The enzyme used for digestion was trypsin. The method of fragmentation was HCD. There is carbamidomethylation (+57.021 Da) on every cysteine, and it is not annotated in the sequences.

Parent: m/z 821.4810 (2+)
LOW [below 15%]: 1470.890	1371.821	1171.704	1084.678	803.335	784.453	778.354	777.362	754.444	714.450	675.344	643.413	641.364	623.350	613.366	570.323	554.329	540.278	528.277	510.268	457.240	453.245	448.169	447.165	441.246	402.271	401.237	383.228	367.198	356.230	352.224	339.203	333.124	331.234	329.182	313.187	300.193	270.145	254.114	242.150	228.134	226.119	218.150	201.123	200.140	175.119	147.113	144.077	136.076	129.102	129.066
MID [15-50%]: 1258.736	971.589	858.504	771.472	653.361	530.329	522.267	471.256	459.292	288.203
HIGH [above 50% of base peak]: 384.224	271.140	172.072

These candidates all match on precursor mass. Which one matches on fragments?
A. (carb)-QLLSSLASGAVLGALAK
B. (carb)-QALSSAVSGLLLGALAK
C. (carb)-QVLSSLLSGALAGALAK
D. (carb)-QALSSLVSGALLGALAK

Answer: C

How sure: 0.99
Peak labels: internal GA = 129.066, y_1-H2O = 129.102, a_1 = 144.077, y_1 = 147.113, b_1 = 172.072, y_2-H2O = 200.140, y_2-NH3 = 201.123, y_2 = 218.150, internal GAL = 242.150, b_2-NH3 = 254.114, b_2 = 271.140, internal VLS = 300.193, internal GALA = 313.187, internal LSGA = 329.182, y_3 = 331.234, a_3 = 356.230, b_3-NH3 = 367.198, b_3 = 384.224, internal LSSL = 401.237, y_4 = 402.271, b_4-H2O = 453.245, y_5 = 459.292, b_4 = 471.256, y_6 = 530.329, b_5-H2O = 540.278, y_7 = 643.413, b_6-H2O = 653.361, y_8 = 714.450, y_9-NH3 = 754.444, y_9 = 771.472, b_7 = 784.453, y_10 = 858.504, y_11 = 971.589, y_12 = 1084.678, y_13 = 1171.704, y_14 = 1258.736, y_15 = 1371.821, y_16 = 1470.890